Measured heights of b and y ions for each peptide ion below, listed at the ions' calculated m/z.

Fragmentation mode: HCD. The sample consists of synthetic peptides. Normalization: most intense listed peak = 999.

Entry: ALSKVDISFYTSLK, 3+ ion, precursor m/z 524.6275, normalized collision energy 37
147.113	380	y1
185.128	230	b2
260.197	280	y2
347.229	430	y3
400.255	30	b4
448.277	649	y4
499.324	60	b5
611.340	999	y5
614.351	679	b6
727.435	180	b7
758.408	460	y6
814.467	150	b8
845.440	480	y7
958.524	40	y8
1073.551	210	y9
1172.620	180	y10

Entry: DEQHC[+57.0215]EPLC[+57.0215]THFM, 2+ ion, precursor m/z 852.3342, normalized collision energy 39
150.058	70	y1
245.077	380	b2
297.127	270	y2
373.135	170	b3
400.137	80	b6 2+
434.186	549	y3
448.664	240	b7 2+
510.194	639	b4
535.233	110	y4
670.225	460	b5
695.264	130	y5
799.268	999	b6
808.348	50	y6
896.320	130	b7
905.401	250	y7
1009.404	200	b8
1169.435	100	b9
1194.474	60	y9
1270.483	40	b10

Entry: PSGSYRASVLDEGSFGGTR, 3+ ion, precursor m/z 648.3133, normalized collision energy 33
175.119	100	y1
185.092	120	b2
242.114	10	b3
333.188	40	y3
390.210	180	y4
403.693	80	b8 2+
453.227	70	b9 2+
509.769	10	b10 2+
537.278	140	y5
567.283	110	b11 2+
624.310	130	y6
631.804	20	b12 2+
681.331	360	y7
726.365	10	y14 2+
777.365	20	b15 2+
806.379	70	b8
807.897	20	y15 2+
810.374	280	y8
851.413	40	y16 2+
879.924	370	y17 2+
905.448	180	b9
923.440	999	y18 2+
925.401	270	y9
1018.532	70	b10
1038.485	120	y10
1133.559	80	b11
1137.553	20	y11
1224.585	20	y12
1295.623	20	y13

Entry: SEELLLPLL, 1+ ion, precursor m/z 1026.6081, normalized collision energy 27
217.082	80	b2
245.186	60	y2
342.239	529	y3
346.124	230	b3
455.323	270	y4
459.209	599	b4
572.293	999	b5
685.377	390	b6

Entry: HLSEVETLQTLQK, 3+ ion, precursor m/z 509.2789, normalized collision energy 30
147.113	953	y1
251.150	627	b2
275.171	186	y2
283.650	46	b5 2+
388.255	163	y3
398.695	116	b7 2+
467.225	790	b4
489.303	581	y4
519.267	70	b9 2+
566.293	999	b5
617.362	929	y5
626.333	93	b11 2+
690.362	232	b12 2+
695.336	651	b6
730.446	418	y6
796.384	534	b7
831.493	558	y7
960.536	93	y8

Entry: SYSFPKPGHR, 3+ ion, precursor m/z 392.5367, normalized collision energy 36
175.119	220	y1
233.630	50	y4 2+
251.103	60	b2
297.677	30	y5 2+
312.178	30	y2
346.204	50	y6 2+
369.199	60	y3
419.738	20	y7 2+
466.252	999	y4
594.347	100	y5
691.400	380	y6

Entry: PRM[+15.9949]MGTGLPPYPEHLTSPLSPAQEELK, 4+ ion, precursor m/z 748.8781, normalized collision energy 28
147.113	40	y1
260.197	30	y2
374.167	30	b7 2+
389.239	30	y3
407.719	150	y7 2+
430.710	50	b8 2+
451.235	40	y8 2+
479.236	40	b9 2+
518.282	30	y4
532.237	10	b4
556.303	70	y10 2+
599.819	20	y11 2+
609.294	20	b11 2+
646.341	40	y5
690.306	20	b6
711.700	100	y19 3+
717.378	60	y6
722.342	30	b13 2+
747.328	210	b7
749.395	999	y20 3+
759.378	10	b21 3+
775.415	20	y14 2+
790.871	10	b14 2+
814.430	260	y7
847.413	30	b15 2+
860.412	460	b8
888.462	60	y16 2+
897.937	20	b16 2+
901.463	170	y8
941.453	40	b17 2+
957.464	10	b9
969.994	20	y17 2+
1014.547	30	y9
1018.520	140	y18 2+
1046.521	10	b19 2+
1067.047	220	y19 2+
1111.599	80	y10
1198.631	40	y11
1299.679	40	y12